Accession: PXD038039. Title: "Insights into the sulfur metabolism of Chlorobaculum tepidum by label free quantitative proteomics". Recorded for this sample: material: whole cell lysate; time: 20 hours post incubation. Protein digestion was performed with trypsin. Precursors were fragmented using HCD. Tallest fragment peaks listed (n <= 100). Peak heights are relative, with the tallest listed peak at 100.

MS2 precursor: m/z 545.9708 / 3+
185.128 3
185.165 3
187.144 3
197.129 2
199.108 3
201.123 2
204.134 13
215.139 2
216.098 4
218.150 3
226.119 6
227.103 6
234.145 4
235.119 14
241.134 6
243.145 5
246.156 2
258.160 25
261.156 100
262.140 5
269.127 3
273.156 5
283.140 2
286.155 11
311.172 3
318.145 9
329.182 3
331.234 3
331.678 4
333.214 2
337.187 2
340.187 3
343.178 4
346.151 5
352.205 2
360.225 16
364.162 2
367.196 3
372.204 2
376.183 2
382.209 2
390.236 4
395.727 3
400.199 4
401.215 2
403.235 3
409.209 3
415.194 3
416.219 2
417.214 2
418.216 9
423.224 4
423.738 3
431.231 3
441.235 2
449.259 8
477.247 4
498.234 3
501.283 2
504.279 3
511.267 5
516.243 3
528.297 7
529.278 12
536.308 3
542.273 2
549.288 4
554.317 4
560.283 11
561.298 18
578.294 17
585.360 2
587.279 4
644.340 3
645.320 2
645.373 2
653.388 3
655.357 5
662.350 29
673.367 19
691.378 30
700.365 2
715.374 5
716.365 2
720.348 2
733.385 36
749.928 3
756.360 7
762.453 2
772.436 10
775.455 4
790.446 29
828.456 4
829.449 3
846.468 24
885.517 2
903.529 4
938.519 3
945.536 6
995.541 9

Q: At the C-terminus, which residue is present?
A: Lysine, symbol K.

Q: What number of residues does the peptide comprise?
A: 15 amino acid residues.

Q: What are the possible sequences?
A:
- HPEITIVLATGNKDK (confidence 90%)

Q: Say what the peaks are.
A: 185.128: int(LA), 187.144: int(IT-CO), 197.129: int(IT-H2O), 199.108: int(PE-CO), 215.139: int(IT), 227.103: int(PE), 235.119: b2, 243.145: int(NK), 262.140: y2, 331.678: y6(2+), 337.187: b6-H2O(2+), 340.187: int(PEI), 346.151: b3-H2O, 364.162: b3, 367.196: y7(2+), 390.236: y3, 395.727: b7(2+), 401.215: int(TGNK), 415.194: int(GNKD), 423.738: y8(2+), 441.235: int(PEIT), 477.247: b4, 504.279: y4, 554.317: int(PEITI), 560.283: b5-H2O, 561.298: y5, 578.294: b5, 644.340: y6-H2O, 645.320: y6-NH3, 653.388: int(PEITIV), 662.350: y6, 673.367: b6-H2O, 691.378: b6, 715.374: y7-H2O, 716.365: y7-NH3, 733.385: y7, 749.928: y14(2+), 762.453: a7, 772.436: b7-H2O, 790.446: b7, 828.456: y8-H2O, 829.449: y8-NH3, 846.468: y8, 885.517: b8-H2O, 903.529: b8, 945.536: y9

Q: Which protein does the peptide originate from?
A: dITP/XTP pyrophosphatase (CT0330, Q8KFJ6), residues 5 to 19.

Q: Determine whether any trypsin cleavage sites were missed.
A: Missed cleavage count: 1; located after K13.

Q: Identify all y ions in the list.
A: y2, y3, y4, y5, y6, y7, y8, y9 and y14.

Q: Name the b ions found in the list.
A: b2, b3, b4, b5, b6, b7 and b8.